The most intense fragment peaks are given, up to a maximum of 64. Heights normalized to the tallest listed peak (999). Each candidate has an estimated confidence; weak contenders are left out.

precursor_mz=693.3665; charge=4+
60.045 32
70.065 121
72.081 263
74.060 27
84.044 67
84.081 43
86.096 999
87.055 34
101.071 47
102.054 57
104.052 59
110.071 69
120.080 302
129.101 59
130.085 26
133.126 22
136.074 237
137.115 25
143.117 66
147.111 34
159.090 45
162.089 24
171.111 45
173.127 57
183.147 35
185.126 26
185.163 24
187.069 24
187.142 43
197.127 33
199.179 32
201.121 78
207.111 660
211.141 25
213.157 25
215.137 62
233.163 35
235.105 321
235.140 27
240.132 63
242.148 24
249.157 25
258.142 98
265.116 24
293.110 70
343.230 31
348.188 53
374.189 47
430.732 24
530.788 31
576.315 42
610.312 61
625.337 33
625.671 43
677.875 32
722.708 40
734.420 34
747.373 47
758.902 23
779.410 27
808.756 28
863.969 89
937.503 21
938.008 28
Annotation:
| m/z | ion |
|---|---|
| 60.05 | a1 |
| 70.07 | imm(P) |
| 72.08 | imm(V) |
| 74.06 | y1 2+ |
| 84.04 | imm(E-H2O) |
| 84.08 | imm(K-NH3) |
| 86.10 | imm(L/I) |
| 87.06 | imm(N) |
| 102.05 | imm(E) |
| 110.07 | imm(H) |
| 120.08 | imm(F) |
| 129.10 | y1-H2O |
| 130.09 | y1-NH3 |
| 136.07 | imm(Y) |
| 143.12 | int(GL-CO) |
| 147.11 | y1 |
| 171.11 | int(GL) |
| 183.15 | int(PL-CO) |
| 201.12 | y2-NH3 |
| 207.11 | a2 |
| 211.14 | int(PL) |
| 235.11 | b2 |
| 240.13 | int(LSG-H2O) |
| 258.14 | int(LSG) |
| 265.12 | int(YE-CO) |
| 293.11 | int(YE) |
| 348.19 | b3 |
| 374.19 | y7 2+ |
| 430.73 | y8 2+ |
| 530.79 | y10 2+ |
| 576.32 | y16 3+ |
| 610.31 | y6 |
| 625.34 | y17 3+ |
| 625.67 | y17 3+ M+1 |
| 722.71 | y19 3+ |
| 747.37 | y7 |
| 758.90 | y14 2+ |
| 779.41 | y21 3+ |
| 863.97 | y16 2+ |
| 937.50 | y17 2+ |
| 938.01 | y17 2+ M+1 |
Proposed sequence: SFLSGLYEFPLNKVDSLLHGTFSAK
Posterior probability: 0.99
Modified residues: none
Molecular formula: C130H196N30O37
Mass error: -0.3 ppm
Bonds covered: 12 of 24
Measured neutral mass: 2769.437 Da

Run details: The sample originates from Homo sapiens. The sample: strain: U2OS; material: cells; method: SILAC labelling, Q Exactive. Peptides were generated by digestion with trypsin. Ions fragmented via HCD.